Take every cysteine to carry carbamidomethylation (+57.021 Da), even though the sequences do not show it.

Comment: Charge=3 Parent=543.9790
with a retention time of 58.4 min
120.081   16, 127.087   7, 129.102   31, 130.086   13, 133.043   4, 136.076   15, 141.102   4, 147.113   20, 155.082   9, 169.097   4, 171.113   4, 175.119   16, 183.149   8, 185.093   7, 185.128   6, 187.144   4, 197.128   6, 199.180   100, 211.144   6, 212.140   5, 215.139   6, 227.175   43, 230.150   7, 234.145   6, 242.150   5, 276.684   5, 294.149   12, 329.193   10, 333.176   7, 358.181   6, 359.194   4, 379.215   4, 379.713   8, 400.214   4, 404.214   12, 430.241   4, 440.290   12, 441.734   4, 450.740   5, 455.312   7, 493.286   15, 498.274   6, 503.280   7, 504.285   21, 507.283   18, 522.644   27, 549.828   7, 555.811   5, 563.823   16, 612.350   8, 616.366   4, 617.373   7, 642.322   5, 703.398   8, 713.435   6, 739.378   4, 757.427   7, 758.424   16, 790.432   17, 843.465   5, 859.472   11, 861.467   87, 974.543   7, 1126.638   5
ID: RGLKPSCTIIPLM(ox)K, 99%
Mods: oxidation on M13 | Share of listed intensity explained: 32% | Bonds covered: 9 of 13 | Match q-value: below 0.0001 | Protein's organism: Homo sapiens | Neutral mass: 1628.915 Da | Order not shown by the fragments: R1-K4, S6-C7
What each peak is: 129.102 y1-H2O, 130.086 y1-NH3, 133.043 imm(C(cam)), 147.113 y1, 230.150 y2-CH4SO, 276.684 b5^2, 294.149 y2, 358.181 int PLM(ox), 400.214 b7^2, 440.290 y4-CH4SO, 441.734 b8-H2O^2, 450.740 b8^2, 455.312 b4, 498.274 b9-H2O^2, 504.285 y4, 507.283 b9^2, 522.644 prec-CH4SO^3, 563.823 b10^2, 612.350 b11^2, 617.373 y5, 713.435 y6-NH3, 1126.638 b10

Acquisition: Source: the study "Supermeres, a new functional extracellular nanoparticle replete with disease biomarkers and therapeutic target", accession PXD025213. Species of origin: Homo sapiens. Protease for the digest: trypsin. Mass spectrometer Q Exactive Plus, fragmentation HCD.